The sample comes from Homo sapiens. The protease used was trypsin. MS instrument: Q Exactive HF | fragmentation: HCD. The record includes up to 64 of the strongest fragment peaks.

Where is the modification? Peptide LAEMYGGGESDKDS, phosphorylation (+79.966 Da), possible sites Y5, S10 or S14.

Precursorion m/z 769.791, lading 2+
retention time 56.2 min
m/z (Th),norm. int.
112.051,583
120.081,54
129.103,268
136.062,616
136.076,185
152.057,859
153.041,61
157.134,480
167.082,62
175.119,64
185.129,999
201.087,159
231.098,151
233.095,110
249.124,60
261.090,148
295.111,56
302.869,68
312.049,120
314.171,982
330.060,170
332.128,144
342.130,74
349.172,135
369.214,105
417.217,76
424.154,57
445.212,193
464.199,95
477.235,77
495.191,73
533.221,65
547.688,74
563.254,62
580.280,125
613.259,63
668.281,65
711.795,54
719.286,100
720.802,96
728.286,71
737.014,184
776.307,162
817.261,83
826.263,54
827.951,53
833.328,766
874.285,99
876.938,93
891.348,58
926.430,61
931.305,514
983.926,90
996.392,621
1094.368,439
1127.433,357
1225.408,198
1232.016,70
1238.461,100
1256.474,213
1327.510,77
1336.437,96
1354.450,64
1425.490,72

Placement on S10 fits y3 at 349.172 and y4 at 464.199; placement on S14 does not. The assignment to S10 agrees with y7 at 817.261, y8 at 874.285 and y9 at 931.305, while the assignment to Y5 does not. Result: site S10, LAEMYGGGES[Phospho]DKDS.

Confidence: 99%
Peak identities: 349.172 y3; 464.199 y4; 817.261 y7; 874.285 y8; 931.305 y9; 1094.368 y10; 547.688 y10^2; 1225.408 y11; 1354.450 y12; 1425.490 y13; 185.129 b2; 314.171 b3; 445.212 b4; 533.221 y5-H3PO4; 719.286 y7-H3PO4; 776.307 y8-H3PO4; 833.328 y9-H3PO4; 996.392 y10-H3PO4; 1127.433 y11-H3PO4; 1256.474 y12-H3PO4; 1336.437 y12-H2O; 1327.510 y13-H3PO4; 668.281 b13-H3PO4^2; 157.134 a2; 417.217 a4; 720.802 precursor-H3PO4^2; 201.087 internal AE; 233.095 internal EM-CO; 261.090 internal EM; 295.111 internal MY; 332.128 internal AEM; 424.154 internal EMY; 495.191 internal AEMY; 136.076 imm(Y)